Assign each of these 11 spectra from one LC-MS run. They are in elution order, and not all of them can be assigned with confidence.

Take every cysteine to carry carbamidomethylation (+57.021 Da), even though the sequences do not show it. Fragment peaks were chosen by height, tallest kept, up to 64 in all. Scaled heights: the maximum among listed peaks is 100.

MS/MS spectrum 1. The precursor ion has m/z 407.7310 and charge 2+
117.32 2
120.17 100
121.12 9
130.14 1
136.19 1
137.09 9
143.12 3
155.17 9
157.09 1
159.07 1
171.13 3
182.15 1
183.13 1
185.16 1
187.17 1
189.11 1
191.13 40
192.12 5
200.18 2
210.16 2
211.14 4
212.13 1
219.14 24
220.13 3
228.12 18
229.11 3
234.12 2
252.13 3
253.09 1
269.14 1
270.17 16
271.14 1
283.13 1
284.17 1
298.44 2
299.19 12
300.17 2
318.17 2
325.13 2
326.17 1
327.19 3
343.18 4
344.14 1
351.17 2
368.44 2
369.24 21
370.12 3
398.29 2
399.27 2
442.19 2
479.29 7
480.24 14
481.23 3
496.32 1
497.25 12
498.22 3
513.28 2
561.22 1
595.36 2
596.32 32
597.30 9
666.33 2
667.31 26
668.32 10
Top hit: FAVQVDK[Label:13C(6)15N(2)], probability 0.99
PTMs: a heavy SILAC label on K7
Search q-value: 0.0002
Measured neutral mass: 813.447 Da
Order not fixed by the main ion series: none
Fragment ions: 137.09 -> y1-H2O, 155.17 -> y1, 191.13 -> a2, 219.14 -> b2, 252.13 -> y2-H2O, 270.17 -> y2, 369.24 -> y3, 370.12 -> y3 13C, 479.29 -> y4-H2O, 480.24 -> y4-NH3, 481.23 -> y4-NH3 13C, 497.25 -> y4, 498.22 -> y4 13C, 596.32 -> y5, 597.30 -> y5 13C, 667.31 -> y6, 668.32 -> y6 13C

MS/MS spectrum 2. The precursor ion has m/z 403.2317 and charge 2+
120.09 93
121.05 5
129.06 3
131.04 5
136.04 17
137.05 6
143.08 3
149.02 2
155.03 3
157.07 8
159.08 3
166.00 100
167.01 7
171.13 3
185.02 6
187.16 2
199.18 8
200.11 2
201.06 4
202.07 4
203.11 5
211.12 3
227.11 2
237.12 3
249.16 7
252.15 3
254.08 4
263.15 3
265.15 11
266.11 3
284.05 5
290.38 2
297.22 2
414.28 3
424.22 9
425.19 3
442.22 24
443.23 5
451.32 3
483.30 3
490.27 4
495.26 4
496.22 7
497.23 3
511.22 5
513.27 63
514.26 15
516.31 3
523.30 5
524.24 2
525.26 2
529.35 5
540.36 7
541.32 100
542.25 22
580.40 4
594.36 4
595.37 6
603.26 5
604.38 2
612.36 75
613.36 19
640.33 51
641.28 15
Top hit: RPTSVVF, probability 0.98
PTMs: none
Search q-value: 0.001
Protein: H/ACA ribonucleoprotein complex subunit NHP2 (NHP2, P32495)
Species: Saccharomyces cerevisiae
Measured neutral mass: 804.449 Da
Order not fixed by the main ion series: R1-P2
Fragment ions: 120.09 -> immonium F, 129.06 -> a1, 166.00 -> y1, 237.12 -> b2-NH3, 254.08 -> b2, 265.15 -> y2, 424.22 -> b4-H2O, 442.22 -> b4, 443.23 -> b4 13C, 451.32 -> y4, 523.30 -> b5-H2O, 541.32 -> b5, 542.25 -> b5 13C, 640.33 -> b6, 641.28 -> b6 13C

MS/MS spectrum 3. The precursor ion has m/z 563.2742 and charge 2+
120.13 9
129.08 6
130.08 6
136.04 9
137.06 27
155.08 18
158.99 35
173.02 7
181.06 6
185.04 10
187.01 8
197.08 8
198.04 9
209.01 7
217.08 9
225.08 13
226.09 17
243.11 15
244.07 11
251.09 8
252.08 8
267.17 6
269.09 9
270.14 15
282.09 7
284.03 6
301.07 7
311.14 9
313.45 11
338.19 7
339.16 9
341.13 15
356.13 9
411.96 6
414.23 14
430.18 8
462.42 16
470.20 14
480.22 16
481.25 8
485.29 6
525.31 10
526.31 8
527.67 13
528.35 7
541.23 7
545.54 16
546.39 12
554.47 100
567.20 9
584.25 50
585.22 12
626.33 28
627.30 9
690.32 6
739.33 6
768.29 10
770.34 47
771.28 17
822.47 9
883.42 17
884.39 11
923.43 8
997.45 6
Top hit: QNLWNEADK[Label:13C(6)15N(2)], probability 0.99
PTMs: a heavy SILAC label on K9
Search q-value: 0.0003
Protein: Uncharacterized protein YMR196W (YMR196W, Q04336)
Species: Saccharomyces cerevisiae
Measured neutral mass: 1124.534 Da
Order not fixed by the main ion series: none
Fragment ions: 137.06 -> y1-H2O, 155.08 -> y1, 158.99 -> immonium W, 225.08 -> b2-H2O, 226.09 -> b2-NH3, 243.11 -> b2, 270.14 -> y2, 338.19 -> b3-H2O, 339.16 -> b3-NH3, 341.13 -> y3, 356.13 -> b3, 470.20 -> y4, 525.31 -> b4-NH3, 554.47 -> prec-H2O++, 567.20 -> y5-NH3, 584.25 -> y5, 585.22 -> y5 13C, 768.29 -> b6-NH3, 770.34 -> y6, 771.28 -> y6 13C, 883.42 -> y7, 884.39 -> y7 13C, 997.45 -> y8

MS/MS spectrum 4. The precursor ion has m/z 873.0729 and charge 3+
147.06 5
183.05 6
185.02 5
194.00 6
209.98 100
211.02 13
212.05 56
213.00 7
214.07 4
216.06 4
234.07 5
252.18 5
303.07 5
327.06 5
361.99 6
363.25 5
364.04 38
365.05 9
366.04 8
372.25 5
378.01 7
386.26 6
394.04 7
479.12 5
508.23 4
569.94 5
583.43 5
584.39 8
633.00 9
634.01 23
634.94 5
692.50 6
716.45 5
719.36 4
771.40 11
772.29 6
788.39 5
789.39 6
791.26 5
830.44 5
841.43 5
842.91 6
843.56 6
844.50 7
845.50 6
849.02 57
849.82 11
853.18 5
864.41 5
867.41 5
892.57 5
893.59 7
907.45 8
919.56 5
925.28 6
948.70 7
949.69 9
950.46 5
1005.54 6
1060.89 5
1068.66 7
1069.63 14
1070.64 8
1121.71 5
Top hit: DFTNNPETGTTGNVDTTGRM[Oxidation]GAKSK as its M+2 isotope, probability 0.80
Measured neutral mass: 2616.197 Da (M+2 peak)
Fragment ions: 147.06 -> y1, 234.07 -> y2, 364.04 -> b3, 365.05 -> b3 13C, 634.01 -> y12++, 719.36 -> y14++, 849.02 -> y17++, 919.56 -> b8, 1069.63 -> y21++

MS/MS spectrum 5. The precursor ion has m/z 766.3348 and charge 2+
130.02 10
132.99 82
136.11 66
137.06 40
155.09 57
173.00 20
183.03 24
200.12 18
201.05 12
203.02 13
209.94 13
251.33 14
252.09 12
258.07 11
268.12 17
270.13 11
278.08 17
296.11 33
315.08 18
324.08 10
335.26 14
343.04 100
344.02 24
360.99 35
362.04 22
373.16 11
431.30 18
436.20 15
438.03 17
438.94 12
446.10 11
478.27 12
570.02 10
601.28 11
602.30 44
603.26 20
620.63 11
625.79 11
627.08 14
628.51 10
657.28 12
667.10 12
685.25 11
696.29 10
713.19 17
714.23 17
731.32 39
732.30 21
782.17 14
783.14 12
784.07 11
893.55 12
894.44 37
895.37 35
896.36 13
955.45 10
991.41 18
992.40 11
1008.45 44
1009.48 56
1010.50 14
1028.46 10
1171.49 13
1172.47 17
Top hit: EACYNYEGNYIK[Label:13C(6)15N(2)], probability 0.99
PTMs: a heavy SILAC label on K12
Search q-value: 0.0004
Measured neutral mass: 1530.655 Da
Order not fixed by the main ion series: E1-A2, G8-N9
Fragment ions: 136.11 -> immonium Y, 155.09 -> y1, 173.00 -> a2, 183.03 -> b2-H2O, 201.05 -> b2, 268.12 -> y2, 343.04 -> b3-H2O, 360.99 -> b3, 431.30 -> y3, 602.30 -> y5, 603.26 -> y5 13C, 731.32 -> y6, 732.30 -> y6 13C, 894.44 -> y7, 991.41 -> y8-NH3, 992.40 -> y8-NH3 13C, 1008.45 -> y8, 1171.49 -> y9

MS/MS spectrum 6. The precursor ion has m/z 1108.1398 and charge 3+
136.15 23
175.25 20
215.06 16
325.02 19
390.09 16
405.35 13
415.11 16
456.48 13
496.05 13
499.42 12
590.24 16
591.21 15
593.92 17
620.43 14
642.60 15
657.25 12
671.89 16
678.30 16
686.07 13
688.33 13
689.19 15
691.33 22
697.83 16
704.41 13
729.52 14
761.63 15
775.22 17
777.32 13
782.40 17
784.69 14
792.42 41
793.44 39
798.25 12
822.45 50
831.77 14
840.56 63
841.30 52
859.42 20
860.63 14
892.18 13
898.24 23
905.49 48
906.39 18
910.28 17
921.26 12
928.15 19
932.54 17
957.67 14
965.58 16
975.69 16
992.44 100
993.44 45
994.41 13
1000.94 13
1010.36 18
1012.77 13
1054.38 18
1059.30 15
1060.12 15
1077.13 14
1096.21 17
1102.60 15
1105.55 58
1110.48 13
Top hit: SSGSSNHDSSMYSDNSPAN[Deamidated]GAYLSLTTAENTR, probability 0.90
PTMs: deamidation on N19
Protein: Eisosome protein SEG1 (SEG1, Q04279)
Species: Saccharomyces cerevisiae
Measured neutral mass: 3321.398 Da
Order not fixed by the main ion series: S1-H7, D8-S9, S10-S16, P17-Y22, L23-S24, A28-E29, N30-R32
Fragment ions: 136.15 -> immonium Y, 175.25 -> y1 or b2, 390.09 -> y3, 590.24 -> y5, 657.25 -> b7, 691.33 -> y6, 792.42 -> y7, 822.45 -> b16++, 840.56 -> y16++, 841.30 -> b9-H2O, 859.42 -> b9, 905.49 -> y8, 992.44 -> y9 or b20++, 1059.30 -> b11-H2O, 1105.55 -> y10

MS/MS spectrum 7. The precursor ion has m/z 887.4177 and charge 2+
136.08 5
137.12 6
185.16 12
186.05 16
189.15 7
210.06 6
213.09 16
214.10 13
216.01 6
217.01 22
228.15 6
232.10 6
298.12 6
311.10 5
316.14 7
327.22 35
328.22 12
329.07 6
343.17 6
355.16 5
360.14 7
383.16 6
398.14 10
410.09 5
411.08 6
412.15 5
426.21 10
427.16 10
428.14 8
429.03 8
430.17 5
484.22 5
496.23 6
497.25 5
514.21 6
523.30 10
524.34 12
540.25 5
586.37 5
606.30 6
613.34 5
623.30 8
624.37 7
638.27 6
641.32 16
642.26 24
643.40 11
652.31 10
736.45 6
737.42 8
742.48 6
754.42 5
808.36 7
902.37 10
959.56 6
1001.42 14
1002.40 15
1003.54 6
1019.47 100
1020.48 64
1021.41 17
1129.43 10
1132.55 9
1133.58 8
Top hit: SEIDSLQVCEETIDK[Label:13C(6)15N(2)], probability 0.90
PTMs: a heavy SILAC label on K15
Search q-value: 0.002
Protein: Ribosomal lysine N-methyltransferase 4 (RKM4, Q12504)
Species: Saccharomyces cerevisiae
Measured neutral mass: 1772.821 Da
Order not fixed by the main ion series: S1-E2, I3-L6, I13-K15
Fragment ions: 137.12 -> y1-H2O, 189.15 -> a2, 217.01 -> b2, 383.16 -> y3, 484.22 -> y4, 514.21 -> b5-H2O, 613.34 -> y5, 742.48 -> y6, 902.37 -> y7, 1001.42 -> y8, 1129.43 -> y9

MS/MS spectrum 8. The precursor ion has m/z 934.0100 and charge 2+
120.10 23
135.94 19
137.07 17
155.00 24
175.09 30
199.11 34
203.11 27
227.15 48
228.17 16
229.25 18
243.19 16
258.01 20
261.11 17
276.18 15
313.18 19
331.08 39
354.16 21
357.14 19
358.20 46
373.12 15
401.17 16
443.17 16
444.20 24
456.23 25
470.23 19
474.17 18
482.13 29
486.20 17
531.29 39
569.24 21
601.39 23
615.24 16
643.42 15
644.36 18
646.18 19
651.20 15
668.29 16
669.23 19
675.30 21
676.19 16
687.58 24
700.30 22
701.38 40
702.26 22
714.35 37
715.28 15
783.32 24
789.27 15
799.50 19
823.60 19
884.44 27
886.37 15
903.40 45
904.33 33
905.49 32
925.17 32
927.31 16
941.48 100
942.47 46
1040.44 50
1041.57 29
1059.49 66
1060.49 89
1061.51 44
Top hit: IIMVGEALVGTDSVQQAK[Label:13C(6)15N(2)], probability 0.99
PTMs: a heavy SILAC label on K18
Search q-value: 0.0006
Protein: Signal recognition particle receptor subunit alpha homolog (SRP101, P32916)
Species: Saccharomyces cerevisiae
Measured neutral mass: 1866.005 Da
Order not fixed by the main ion series: V4-E6, S13-V14, Q16-A17
Fragment ions: 155.00 -> y1, 199.11 -> a2, 227.15 -> b2, 354.16 -> y3, 358.20 -> b3, 482.13 -> y4, 486.20 -> a5, 615.24 -> a6, 643.42 -> b6, 668.29 -> y6, 714.35 -> b7, 715.28 -> b7 13C, 783.32 -> y7, 799.50 -> a8, 884.44 -> y8, 925.17 -> prec-H2O++, 941.48 -> y9, 942.47 -> y9 13C, 1040.44 -> y10, 1041.57 -> y10 13C

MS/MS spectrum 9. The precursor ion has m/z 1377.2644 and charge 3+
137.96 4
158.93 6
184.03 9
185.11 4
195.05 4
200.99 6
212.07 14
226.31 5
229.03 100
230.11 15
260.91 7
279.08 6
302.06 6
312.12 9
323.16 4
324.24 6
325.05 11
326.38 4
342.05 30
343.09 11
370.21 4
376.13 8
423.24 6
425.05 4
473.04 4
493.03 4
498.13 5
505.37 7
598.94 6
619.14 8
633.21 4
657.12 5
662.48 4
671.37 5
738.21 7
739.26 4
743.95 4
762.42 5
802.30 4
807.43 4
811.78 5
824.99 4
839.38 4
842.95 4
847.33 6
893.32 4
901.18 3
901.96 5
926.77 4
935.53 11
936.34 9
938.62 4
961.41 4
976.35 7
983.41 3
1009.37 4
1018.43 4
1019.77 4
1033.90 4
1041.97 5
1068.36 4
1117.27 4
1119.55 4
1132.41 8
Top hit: NNIPVDWTFVHNDVEEDADVINTDENNGNNNNEDNK as its M+2 isotope, probability 0.85
PTMs: none
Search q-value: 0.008
Protein: DNA-directed RNA polymerase I subunit RPA43 (RPA43, P46669)
Species: Saccharomyces cerevisiae
Measured neutral mass: 4128.771 Da (M+2 peak)
Order not fixed by the main ion series: P4-W7, T8-N26, N32-E33, D34-K36
Fragment ions: 158.93 -> immonium W, 200.99 -> a2, 212.07 -> b2-NH3, 229.03 -> b2, 325.05 -> b3-NH3, 342.05 -> b3, 376.13 -> y3, 619.14 -> y5, 839.38 -> b7, 847.33 -> y7, 961.41 -> y8, 1018.43 -> y9, 1132.41 -> y10

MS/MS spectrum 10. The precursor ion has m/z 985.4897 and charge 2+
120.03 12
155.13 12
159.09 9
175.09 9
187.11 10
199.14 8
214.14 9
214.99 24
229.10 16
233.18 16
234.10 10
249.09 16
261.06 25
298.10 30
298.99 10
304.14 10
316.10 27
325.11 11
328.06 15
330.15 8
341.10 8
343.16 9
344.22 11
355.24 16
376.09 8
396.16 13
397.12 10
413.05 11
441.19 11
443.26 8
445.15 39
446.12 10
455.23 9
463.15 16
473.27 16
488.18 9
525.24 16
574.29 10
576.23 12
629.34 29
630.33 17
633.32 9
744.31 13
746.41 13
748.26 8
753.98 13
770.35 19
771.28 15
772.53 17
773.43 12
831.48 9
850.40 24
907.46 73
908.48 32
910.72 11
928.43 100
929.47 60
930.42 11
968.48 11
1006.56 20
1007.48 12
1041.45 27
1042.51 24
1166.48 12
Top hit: FLMDGTTYLPSN[Deamidated]GGIVQR, probability 0.55; alternatively FLMDGTTYLPSNGGIVQ[Deamidated]R, probability 0.30
The fragments leave the site open.
Protein: Glutamate synthase [NADH] (GLT1, Q12680)
Species: Saccharomyces cerevisiae
Measured neutral mass: 1968.965 Da
Fragment ions (first sequence): 175.09 -> y1, 233.18 -> a2, 261.06 -> b2, 629.34 -> y6, 744.31 -> y7, 748.26 -> b7-H2O, 831.48 -> y8, 928.43 -> y9, 1041.45 -> y10

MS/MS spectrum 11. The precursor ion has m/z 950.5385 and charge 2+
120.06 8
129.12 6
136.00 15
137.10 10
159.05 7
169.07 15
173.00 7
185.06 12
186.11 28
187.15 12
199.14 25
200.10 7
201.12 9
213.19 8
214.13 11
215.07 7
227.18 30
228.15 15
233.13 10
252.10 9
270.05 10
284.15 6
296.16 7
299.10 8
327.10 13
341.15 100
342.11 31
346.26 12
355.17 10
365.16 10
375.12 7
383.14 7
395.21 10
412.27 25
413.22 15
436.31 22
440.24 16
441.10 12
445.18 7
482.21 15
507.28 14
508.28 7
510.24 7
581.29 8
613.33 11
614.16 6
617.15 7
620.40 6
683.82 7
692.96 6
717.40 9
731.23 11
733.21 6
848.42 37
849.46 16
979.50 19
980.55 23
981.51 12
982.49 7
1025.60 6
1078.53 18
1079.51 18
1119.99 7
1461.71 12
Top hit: LLNVPATIVMPEDAPALK[Label:13C(6)15N(2)], probability 0.90
PTMs: a heavy SILAC label on K18
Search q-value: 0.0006
Protein: L-threo-3-hydroxyaspartate ammonia-lyase (SRY1, P36007)
Species: Saccharomyces cerevisiae
Measured neutral mass: 1899.062 Da
Order not fixed by the main ion series: P5-I8, P11-D13, P15-K18
Fragment ions: 199.14 -> a2, 227.18 -> b2, 341.15 -> b3, 412.27 -> a4, 436.31 -> y4, 440.24 -> b4, 507.28 -> y5, 848.42 -> y8, 849.46 -> y8 13C, 979.50 -> y9, 1078.53 -> y10

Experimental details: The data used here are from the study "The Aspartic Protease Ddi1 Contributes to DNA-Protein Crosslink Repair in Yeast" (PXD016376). Sample species: Saccharomyces cerevisiae. Recorded for this sample: material: chromatin fraction. The sample was digested using trypsin. Precursors were fragmented using HCD; instrument: Orbitrap Fusion. Fragment tolerance: 0.5 m/z.